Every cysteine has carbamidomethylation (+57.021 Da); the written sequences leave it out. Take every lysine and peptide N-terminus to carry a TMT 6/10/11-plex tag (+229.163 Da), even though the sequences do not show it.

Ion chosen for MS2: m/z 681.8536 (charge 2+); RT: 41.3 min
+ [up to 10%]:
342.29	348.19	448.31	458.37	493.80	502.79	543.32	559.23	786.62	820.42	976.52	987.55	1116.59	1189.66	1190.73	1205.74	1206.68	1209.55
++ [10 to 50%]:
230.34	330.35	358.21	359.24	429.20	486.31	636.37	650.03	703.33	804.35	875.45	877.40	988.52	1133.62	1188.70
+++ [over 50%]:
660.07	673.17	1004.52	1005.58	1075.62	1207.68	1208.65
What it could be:
  QQGCTAEAIR, probability 99%
Modifications: only the fixed ones
Calculated monoisotopic mass: 1361.6924 Da
Explained intensity: 58%
Bond coverage: 9 of 9
Protein match: Pre-mRNA-processing factor 6 (PAPYR_10087, A0ABQ8U9I2)
Protein positions: 359-368
Fragment assignments:
a1	330.35
y3-NH3	342.29
b1	358.21
y3	359.24
a2	458.37
b2	486.31
b3	543.32
y5	559.23
precursor-H2O^2	673.17
b4	703.33
b5	804.35
y7	820.42
b6	875.45
y8	877.40
a7	976.52
b7-NH3 or y9-H2O	987.55
y9-NH3	988.52
b7	1004.52
b8	1075.62
b9	1188.70
b9+i	1189.66

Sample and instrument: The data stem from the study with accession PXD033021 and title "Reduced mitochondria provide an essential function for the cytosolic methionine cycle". This sample is of Paratrimastix pyriformis origin. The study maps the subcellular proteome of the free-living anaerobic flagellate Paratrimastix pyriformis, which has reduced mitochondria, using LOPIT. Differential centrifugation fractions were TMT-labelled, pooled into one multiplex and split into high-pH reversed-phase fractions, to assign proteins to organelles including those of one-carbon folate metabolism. The protease used was trypsin. Instrument and fragmentation method: Orbitrap Fusion, CID. Fragments were measured at unit resolution, so match them within 0.5 m/z.